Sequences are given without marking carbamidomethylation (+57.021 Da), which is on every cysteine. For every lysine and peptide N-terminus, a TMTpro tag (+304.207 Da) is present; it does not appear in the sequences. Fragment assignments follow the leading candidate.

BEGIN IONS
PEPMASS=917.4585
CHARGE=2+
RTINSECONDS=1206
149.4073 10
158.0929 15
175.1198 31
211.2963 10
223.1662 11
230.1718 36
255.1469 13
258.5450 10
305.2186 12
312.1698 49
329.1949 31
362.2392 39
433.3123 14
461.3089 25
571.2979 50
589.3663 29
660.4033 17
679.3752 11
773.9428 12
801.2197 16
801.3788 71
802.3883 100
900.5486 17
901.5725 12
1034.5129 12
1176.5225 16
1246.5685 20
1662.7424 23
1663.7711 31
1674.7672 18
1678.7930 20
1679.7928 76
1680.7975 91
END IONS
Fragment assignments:
* 175.12 = y1 +R
* 329.19 = y3 +PG
* 571.30 = y6 +GGQ
* 362.24 = b1 +G
* 461.31 = b2 +V
* 589.37 = b3 +Q
* 660.40 = b4 +A
* 158.09 = y1-NH3
* 312.17 = y3-NH3
* 433.31 = a2
* 305.22 = tag ion
Hits:
1. GVQAGNSDTEGGQPGR, probability 0.99
Formula: C67[13C]7H121N23[15N]2O29 | Precursor mass error: +4.7 ppm | Intensity explained: 33% | Bonds covered: 7 of 15 | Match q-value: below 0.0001 | Protein match: Apoptotic chromatin condensation inducer in the nucleus (Acin1, Q9JIX8) | Protein positions: 832-847 | Protein's organism: Mus musculus

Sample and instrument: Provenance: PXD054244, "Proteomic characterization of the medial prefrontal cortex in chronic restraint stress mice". In terms of species, the sample is from Mus musculus. Experimental condition: material: medial prefrontal cortex. Proteins were proteolysed with trypsin. The instrument was Orbitrap Fusion Lumos.